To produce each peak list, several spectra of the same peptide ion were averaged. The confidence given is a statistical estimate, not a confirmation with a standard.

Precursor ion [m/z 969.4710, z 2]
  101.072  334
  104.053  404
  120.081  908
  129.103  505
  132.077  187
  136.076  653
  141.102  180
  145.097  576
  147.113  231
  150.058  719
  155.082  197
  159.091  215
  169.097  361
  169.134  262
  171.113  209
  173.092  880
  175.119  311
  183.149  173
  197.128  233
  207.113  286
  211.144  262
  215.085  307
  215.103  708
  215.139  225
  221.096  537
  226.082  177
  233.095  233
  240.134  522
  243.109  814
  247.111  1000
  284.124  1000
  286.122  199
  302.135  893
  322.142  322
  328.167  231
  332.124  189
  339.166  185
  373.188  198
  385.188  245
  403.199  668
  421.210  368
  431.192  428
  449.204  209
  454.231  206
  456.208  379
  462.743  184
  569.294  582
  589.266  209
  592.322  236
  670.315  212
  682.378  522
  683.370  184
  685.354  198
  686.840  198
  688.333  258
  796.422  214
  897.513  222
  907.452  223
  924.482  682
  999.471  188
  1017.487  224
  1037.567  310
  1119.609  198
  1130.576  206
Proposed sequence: VDSFPAASELINQLMTAM (confidence 0.99)
Mods: none; Molecular formula: C84H136N20O28S2; Theoretical neutral mass: 1936.9274 Da; Intensity explained: 44%; Backbone bonds with an ion: 9 of 17; Protein: tRNA/tmRNA (uracil-C(5))-methyltransferase (trmA, P23003); Location: 74-91; Protein's organism: Escherichia coli
Ions assigned: Imm-Q at 101.072, Imm-M at 104.053, Imm-F at 120.081, y1 at 150.058, b2 at 215.103, y2 at 221.096, int(PAA) at 240.134, b3-H2O at 284.124, b3 at 302.135, y3 at 322.142, int(QLM) at 373.188, int(SFPA) at 403.199, a4 at 421.210, b4-H2O at 431.192, b4 at 449.204, int(PAASE) at 456.208, int(PAASEL) at 569.294, b7-H2O at 670.315, b7 at 688.333, b10-H2O at 999.471, b10 at 1017.487, b11 at 1130.576

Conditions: This sample is of Escherichia coli origin. Ion dissociation was performed by HCD.